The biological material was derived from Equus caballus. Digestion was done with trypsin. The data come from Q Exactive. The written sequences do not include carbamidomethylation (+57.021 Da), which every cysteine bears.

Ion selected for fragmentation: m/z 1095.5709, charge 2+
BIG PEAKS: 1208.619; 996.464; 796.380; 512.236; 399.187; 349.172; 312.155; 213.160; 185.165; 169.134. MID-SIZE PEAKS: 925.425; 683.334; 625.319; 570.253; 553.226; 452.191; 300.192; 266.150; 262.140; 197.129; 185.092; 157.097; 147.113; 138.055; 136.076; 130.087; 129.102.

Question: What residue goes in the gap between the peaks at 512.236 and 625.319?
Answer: Here the gap is 113.083, a match for leucine or isoleucine (L/I) with its residue mass of 113.084.

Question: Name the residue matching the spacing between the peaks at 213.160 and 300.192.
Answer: The residue matching the gap of 87.032 is serine (S), residue mass 87.032.

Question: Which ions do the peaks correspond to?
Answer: y1-H2O 129.102, y1-NH3 130.087, Y immonium 136.076, y1 147.113, internal-SP-CO 157.097, internal-PV-CO 169.134, internal-SP 185.092, a2 185.165, internal-PV 197.129, b2 213.160, y2 262.140, b3 300.192, internal-PVD 312.155, y3 349.172, internal-SPVD 399.187, y4 512.236, internal-PVDSGN 570.253, y5 625.319, y7 796.380, y8 925.425, y9 996.464, y11 1208.619

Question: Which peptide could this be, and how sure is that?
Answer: VLSPVDSGNILVAEGNLYSDK (0.99)

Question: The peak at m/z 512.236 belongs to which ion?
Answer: Ion: y4. m/z: 512.236. Corresponds to the last 4 residues (YSDK), charge 1+.

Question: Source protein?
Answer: Spectrin beta chain (SPTB, A0A3Q2HTV6), residues 1224 to 1244.

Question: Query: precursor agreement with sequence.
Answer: The calculated m/z is 1095.5681, so the error is +2.6 ppm.